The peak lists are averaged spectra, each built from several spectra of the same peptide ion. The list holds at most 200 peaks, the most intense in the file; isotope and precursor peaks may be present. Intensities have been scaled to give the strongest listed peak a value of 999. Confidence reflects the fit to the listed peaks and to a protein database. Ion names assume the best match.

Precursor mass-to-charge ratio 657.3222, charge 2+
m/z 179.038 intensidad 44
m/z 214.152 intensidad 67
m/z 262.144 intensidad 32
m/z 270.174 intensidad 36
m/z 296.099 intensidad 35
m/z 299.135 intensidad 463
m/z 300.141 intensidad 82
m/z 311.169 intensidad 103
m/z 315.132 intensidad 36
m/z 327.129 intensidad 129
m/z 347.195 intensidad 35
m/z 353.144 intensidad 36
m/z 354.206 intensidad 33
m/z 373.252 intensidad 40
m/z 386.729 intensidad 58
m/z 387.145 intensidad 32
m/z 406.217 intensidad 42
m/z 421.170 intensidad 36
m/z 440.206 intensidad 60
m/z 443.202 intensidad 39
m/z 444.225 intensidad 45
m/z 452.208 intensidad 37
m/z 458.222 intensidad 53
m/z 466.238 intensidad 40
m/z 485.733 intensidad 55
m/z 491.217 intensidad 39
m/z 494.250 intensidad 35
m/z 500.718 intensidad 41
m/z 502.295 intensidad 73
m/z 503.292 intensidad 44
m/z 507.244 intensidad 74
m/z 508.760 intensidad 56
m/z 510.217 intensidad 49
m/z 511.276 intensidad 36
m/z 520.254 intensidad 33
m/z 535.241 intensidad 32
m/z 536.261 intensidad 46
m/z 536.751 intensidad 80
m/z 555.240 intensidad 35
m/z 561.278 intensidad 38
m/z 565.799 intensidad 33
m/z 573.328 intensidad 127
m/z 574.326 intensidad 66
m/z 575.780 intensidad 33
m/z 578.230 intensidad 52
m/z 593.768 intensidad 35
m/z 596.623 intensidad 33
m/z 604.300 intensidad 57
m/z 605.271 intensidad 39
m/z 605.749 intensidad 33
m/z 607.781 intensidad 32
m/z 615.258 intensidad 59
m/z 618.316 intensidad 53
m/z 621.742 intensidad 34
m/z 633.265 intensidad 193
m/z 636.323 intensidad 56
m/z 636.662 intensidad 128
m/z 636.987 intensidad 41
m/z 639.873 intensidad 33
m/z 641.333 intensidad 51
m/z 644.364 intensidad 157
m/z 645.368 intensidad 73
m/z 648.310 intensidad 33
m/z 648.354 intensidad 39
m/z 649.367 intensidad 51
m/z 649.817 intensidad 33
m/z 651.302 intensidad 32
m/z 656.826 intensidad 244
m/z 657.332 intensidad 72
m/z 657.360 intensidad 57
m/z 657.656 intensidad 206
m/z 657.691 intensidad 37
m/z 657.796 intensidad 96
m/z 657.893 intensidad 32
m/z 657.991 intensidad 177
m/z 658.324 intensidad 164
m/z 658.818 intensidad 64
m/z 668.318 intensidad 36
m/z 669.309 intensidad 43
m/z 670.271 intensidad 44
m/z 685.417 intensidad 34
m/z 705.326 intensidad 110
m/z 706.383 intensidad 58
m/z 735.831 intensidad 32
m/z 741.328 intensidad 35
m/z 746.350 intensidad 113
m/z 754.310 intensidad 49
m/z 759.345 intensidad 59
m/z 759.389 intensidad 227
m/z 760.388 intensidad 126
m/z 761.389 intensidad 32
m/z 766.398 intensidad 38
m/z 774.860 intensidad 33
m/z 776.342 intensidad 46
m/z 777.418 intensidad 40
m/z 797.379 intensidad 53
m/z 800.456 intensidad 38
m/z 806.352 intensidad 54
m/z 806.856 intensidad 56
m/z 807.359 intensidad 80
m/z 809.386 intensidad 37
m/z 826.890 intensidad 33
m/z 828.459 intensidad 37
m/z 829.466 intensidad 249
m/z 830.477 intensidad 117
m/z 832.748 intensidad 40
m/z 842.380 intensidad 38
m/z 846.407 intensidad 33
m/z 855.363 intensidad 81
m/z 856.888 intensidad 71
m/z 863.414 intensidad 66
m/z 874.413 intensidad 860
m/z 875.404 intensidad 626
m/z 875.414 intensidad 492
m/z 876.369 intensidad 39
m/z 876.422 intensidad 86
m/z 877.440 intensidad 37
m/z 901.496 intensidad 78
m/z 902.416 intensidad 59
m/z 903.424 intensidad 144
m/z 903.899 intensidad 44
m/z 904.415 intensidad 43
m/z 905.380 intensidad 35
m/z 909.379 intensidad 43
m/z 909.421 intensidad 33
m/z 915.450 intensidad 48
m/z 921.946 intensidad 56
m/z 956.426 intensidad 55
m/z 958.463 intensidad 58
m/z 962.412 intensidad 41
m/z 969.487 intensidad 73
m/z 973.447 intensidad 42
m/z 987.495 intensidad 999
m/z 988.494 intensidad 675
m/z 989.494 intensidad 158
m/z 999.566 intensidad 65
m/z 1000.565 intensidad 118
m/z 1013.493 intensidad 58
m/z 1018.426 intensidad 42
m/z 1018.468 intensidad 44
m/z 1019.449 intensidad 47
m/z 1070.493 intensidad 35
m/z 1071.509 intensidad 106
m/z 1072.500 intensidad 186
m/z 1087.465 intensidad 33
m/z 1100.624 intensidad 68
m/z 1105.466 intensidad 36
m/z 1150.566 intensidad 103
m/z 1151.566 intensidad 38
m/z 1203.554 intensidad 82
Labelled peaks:
| m/z | ion |
|---|---|
| 373.252 | y3 |
| 502.295 | y4 |
| 573.328 | y5 |
| 644.364 | y6 |
| 759.389 | y7 |
| 874.413 | y8 |
| 987.495 | y9 |
| 494.250 | y9^2 |
| 1150.566 | y10 |
| 575.780 | y10^2 |
| 327.129 | b2 |
| 440.206 | b3 |
| 555.240 | b4 |
| 670.271 | b5 |
| 969.487 | y9-H2O |
| 485.733 | y9-NH3^2 |
| 299.135 | a2 |
| 648.310 | prec-H2O^2 |
| 387.145 | internal-DAAE |
| 300.141 | a2 13C |
| 503.292 | y4 13C |
| 574.326 | y5 13C |
| 645.368 | y6 13C |
| 760.388 | y7 13C |
| 761.389 | y7 13C2 |
| 875.404 | y8 13C |
| 875.414 | y8 13C |
| 876.422 | y8 13C2 |
| 877.440 | y8 13C3 |
| 988.494 | y9 13C |
| 989.494 | y9 13C2 |
| 1151.566 | y10 13C |
Interpretation: YYLDDAAEVVR
Assignment confidence: very high
Mods: none | Matched intensity: 46% | Bonds covered: 8 of 10 | Order taken from the database: V9-R11

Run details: The sample analysed here came from Zea mays. Fragmented by CID.